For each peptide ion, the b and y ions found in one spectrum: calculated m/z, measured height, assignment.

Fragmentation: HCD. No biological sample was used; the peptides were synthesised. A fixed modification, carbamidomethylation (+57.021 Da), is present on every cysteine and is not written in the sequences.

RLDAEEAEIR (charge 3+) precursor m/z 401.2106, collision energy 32
175.119 60 y1
244.645 2 y4²⁺
270.192 9 b2
288.203 71 y2
385.219 100 b3
417.246 37 y3
456.257 82 b4
488.283 62 y4
514.256 2 b9²⁺
523.262 3 y9²⁺
585.299 65 b5
617.325 39 y5
714.342 20 b6

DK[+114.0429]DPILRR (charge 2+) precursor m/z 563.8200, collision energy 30
175.119 12 y1
327.724 100 y5²⁺
358.172 7 b2
385.238 3 y6²⁺
444.304 2 y3
473.199 24 b3
506.307 58 y7²⁺
654.441 26 y5
769.468 2 y6
952.521 6 b7

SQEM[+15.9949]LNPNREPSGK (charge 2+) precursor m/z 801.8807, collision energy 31
147.113 4 y1
204.134 11 y2
216.098 32 b2
291.166 5 y3
345.140 21 b3
388.219 50 y4
492.176 18 b4
517.262 4 y5
605.260 10 b5
629.814 5 y11²⁺
694.335 20 y12²⁺
719.303 6 b6
884.458 100 y8
998.501 45 y9
1086.500 4 b9
1111.585 20 y10
1215.542 22 b10

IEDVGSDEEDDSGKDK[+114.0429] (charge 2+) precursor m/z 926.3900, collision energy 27
243.134 22 b2
358.161 86 b3
457.229 13 b4
561.299 15 y4
648.331 26 y5
698.279 20 y12²⁺
738.802 8 b14²⁺
747.813 26 y13²⁺
763.358 12 y6
805.327 32 y14²⁺
845.352 9 b8
869.848 20 y15²⁺
878.385 26 y7
1007.428 25 y8
1136.470 28 y9
1251.497 32 y10
1338.529 37 y11
1395.551 100 y12
1494.619 13 y13
1609.646 18 y14

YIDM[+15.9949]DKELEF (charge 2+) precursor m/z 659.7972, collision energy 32
166.086 100 y1
277.155 29 b2
295.129 6 y2
392.182 18 b3
456.194 5 b7²⁺
512.736 2 b8²⁺
539.217 5 b4
654.244 14 b5
665.350 11 y5
780.377 12 y6
782.339 10 b6
911.382 38 b7
927.413 12 y7
1024.466 33 b8
1042.440 50 y8
1153.508 12 b9

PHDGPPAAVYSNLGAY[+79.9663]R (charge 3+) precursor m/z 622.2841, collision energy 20
175.119 2 y1
330.149 2 y5²⁺
336.659 2 b7²⁺
372.177 23 b8²⁺
387.171 2 y6²⁺
418.149 7 y2
421.711 25 b9²⁺
430.687 8 y7²⁺
489.186 7 y3
503.243 23 b10²⁺
504.220 2 b5
512.218 25 y8²⁺
546.207 100 y4
546.759 18 b11²⁺
561.753 7 y9²⁺
597.271 2 y10²⁺
603.781 44 b12²⁺
659.291 22 y5
660.323 76 b13²⁺
672.310 5 b7
688.833 7 b14²⁺
724.352 2 b15²⁺
743.347 27 b8
773.334 19 y6
842.416 38 b9
860.366 36 y7
1005.479 9 b10
1023.430 22 y8
1092.511 2 b11
1206.554 5 b12

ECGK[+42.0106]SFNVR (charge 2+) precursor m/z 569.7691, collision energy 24
175.119 18 y1
274.187 8 y2
290.081 13 b2
388.230 17 y3
396.722 5 y6²⁺
425.233 12 y7²⁺
505.248 12 y8²⁺
517.208 3 b4
535.299 27 y4
622.331 100 y5
792.436 8 y6
849.458 46 y7

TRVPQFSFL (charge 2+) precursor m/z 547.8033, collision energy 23
132.102 28 y1
258.156 10 b2
279.170 76 y2
291.672 3 b5²⁺
357.224 25 b3
365.206 9 b6²⁺
366.202 13 y3
408.722 37 b7²⁺
454.277 2 b4
482.256 40 b8²⁺
513.271 11 y4
582.336 38 b5
641.329 1 y5
729.404 49 b6
738.382 18 y6
816.436 100 b7
837.451 9 y7
963.505 56 b8

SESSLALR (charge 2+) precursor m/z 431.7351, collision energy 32
175.119 25 y1
217.082 30 b2
288.203 8 y2
359.240 22 y3
472.324 16 y4
559.356 24 y5
646.388 100 y6
775.431 4 y7

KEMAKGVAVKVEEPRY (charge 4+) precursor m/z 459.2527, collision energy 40
182.081 6 y1
218.121 4 y3²⁺
258.145 4 b2
338.182 4 y2
389.185 4 b3
435.235 100 y3
460.222 8 b4
460.745 18 y7²⁺
510.280 4 y8²⁺
545.798 4 y9²⁺
564.278 18 y4
588.317 6 b5
623.843 6 y11²⁺
693.320 53 y5
792.389 45 y6
920.484 20 y7
1019.552 4 y8
1090.589 4 y9

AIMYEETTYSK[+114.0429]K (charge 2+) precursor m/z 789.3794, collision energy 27
147.113 8 y1
185.128 61 b2
316.169 49 b3
389.251 12 y2
476.283 28 y3
479.232 8 b4
550.267 3 y8²⁺
608.275 8 b5
631.799 28 y9²⁺
639.346 27 y4
697.319 80 y10²⁺
737.317 8 b6
740.394 37 y5
753.861 5 y11²⁺
838.365 3 b7
841.441 57 y6
970.484 75 y7
1099.527 93 y8
1262.590 100 y9
1393.630 57 y10

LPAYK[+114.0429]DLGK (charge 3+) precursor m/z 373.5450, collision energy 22
147.113 4 y1
204.134 10 y2
211.144 7 b2
282.181 2 b3
317.218 18 y3
344.195 1 b5²⁺
401.708 3 b6²⁺
419.227 5 y6²⁺
432.245 11 y4
445.245 1 b4
454.745 13 y7²⁺
503.272 100 y8²⁺
674.383 7 y5
802.409 3 b6
837.446 8 y6
908.484 6 y7

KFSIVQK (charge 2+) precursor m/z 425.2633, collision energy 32
147.113 52 y1
275.171 60 y2
276.171 21 b2
363.203 5 b3
374.240 55 y3
476.287 21 b4
487.324 12 y4
574.356 88 y5
575.355 45 b5
703.414 10 b6
721.424 100 y6